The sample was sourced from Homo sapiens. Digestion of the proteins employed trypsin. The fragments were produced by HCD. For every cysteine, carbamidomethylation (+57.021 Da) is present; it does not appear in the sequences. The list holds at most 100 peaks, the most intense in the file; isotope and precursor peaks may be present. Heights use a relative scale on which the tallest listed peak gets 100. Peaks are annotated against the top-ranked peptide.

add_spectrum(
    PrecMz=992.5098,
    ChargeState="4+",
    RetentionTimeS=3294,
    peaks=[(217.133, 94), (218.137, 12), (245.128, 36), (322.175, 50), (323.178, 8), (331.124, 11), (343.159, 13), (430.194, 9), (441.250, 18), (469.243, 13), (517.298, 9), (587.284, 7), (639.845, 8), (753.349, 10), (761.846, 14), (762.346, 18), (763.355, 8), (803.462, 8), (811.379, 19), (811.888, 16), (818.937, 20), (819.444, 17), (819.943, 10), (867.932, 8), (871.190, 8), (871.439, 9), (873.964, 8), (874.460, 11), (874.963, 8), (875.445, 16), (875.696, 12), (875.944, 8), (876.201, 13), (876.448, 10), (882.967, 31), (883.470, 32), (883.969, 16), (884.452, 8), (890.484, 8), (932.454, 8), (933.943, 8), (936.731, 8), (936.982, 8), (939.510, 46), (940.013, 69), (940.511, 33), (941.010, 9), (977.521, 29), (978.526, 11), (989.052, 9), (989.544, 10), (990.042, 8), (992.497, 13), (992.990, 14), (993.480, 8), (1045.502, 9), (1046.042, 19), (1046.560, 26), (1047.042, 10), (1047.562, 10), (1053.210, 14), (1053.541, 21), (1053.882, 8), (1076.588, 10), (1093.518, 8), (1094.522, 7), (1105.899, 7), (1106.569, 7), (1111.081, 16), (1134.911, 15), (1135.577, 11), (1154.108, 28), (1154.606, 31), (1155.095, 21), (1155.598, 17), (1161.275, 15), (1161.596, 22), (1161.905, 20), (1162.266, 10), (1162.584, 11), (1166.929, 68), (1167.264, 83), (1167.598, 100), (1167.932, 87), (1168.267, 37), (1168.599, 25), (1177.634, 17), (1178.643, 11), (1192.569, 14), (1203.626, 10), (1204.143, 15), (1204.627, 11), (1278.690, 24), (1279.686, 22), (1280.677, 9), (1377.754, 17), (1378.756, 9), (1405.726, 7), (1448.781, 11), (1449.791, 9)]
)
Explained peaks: {"517.298": "y(4)", "803.462": "y(7)", "890.484": "y(8)", "977.521": "y(9)", "1076.588": "y(10)", "1177.634": "y(11)", "1278.690": "y(12)", "639.845": "y(12)++", "1377.754": "y(13)", "1448.781": "y(14)", "818.937": "y(16)++", "882.967": "y(17)++", "939.510": "y(18)++", "989.052": "y(19)++", "1154.108": "y(22)++", "1203.626": "y(23)++", "875.445": "y(25)+++", "1166.929": "y(34)+++", "322.175": "b(3)", "469.243": "b(4)", "811.379": "b(8)", "1045.502": "b(20)++", "873.964": "y(17)-H2O++", "874.460": "y(17)-NH3++", "1093.518": "b(21)-NH3++", "441.250": "a(4)", "992.497": "parent++++", "217.133": "int. PF-CO", "245.128": "int. PF", "331.124": "int. SEN", "343.159": "int. ENV", "430.194": "int. VSEN", "587.284": "int. PFPSGT", "218.137": "int. PF-CO M+1", "323.178": "b(3) M+1", "819.444": "y(16)++ M+1", "819.943": "y(16)++ M+2", "874.963": "y(17)-NH3++ M+1", "883.470": "y(17)++ M+1", "883.969": "y(17)++ M+2", "940.013": "y(18)++ M+1", "940.511": "y(18)++ M+2", "941.010": "y(18)++ M+3", "978.526": "y(9) M+1", "1154.606": "y(22)++ M+1", "1167.264": "y(34)+++ M+1", "1167.598": "y(34)+++ M+2", "1167.932": "y(34)+++ M+3", "1178.643": "y(11) M+1", "1279.686": "y(12) M+1", "1378.756": "y(13) M+1", "1449.791": "y(14) M+1"}
Match: [Gln->pyro-Glu]-QIPFPSGTPLHANSMVSENVIQSTAVTTVSSGTKEQIK (0.99)
Molecular formula: C172H280N46O59S | Precursor mass error: +1.4 ppm | Source protein: Aminoacyl tRNA synthase complex-interacting multifunctional protein 1 (AIMP1, Q12904) | Location: 77-114 | Taxon: Homo sapiens | Residues the ladder does not order: Q1-P3, P5-T8, P9-N13, S14-M15, S17-N19, S23-T24, G32-K34, E35-K38